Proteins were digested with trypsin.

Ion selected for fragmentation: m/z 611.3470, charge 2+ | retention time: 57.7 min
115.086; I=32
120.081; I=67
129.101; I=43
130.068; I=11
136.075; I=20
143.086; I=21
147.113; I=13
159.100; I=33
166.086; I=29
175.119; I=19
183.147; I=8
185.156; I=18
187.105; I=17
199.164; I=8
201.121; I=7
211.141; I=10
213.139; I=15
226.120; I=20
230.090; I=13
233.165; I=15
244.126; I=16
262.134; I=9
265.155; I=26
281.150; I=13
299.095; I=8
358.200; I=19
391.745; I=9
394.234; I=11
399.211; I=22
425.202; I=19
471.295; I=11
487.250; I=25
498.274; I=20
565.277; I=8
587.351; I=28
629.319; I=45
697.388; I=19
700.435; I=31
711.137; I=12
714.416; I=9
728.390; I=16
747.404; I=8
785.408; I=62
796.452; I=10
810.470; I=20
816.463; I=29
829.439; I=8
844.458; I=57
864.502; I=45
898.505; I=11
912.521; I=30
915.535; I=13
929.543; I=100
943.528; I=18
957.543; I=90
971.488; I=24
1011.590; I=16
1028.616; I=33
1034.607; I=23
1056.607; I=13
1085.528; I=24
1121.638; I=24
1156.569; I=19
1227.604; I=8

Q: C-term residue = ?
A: Residue: phenylalanine (F).

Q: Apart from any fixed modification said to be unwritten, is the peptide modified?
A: None to report.

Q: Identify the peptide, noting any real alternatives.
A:
1. KDDKPLFLVF, secure, 99%

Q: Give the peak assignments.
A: 166.09 y1; 265.16 y2; 244.13 b2; 487.25 b4; 697.39 b6; 844.46 b7; 957.54 b8; 1056.61 b9; 226.12 b2-H2O; 816.46 a7; 929.54 a8; 1028.62 a9; 471.30 internal PLFL; 120.08 imm. F

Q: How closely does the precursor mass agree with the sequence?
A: The computed m/z is 611.3475; the error is therefore -0.9 ppm.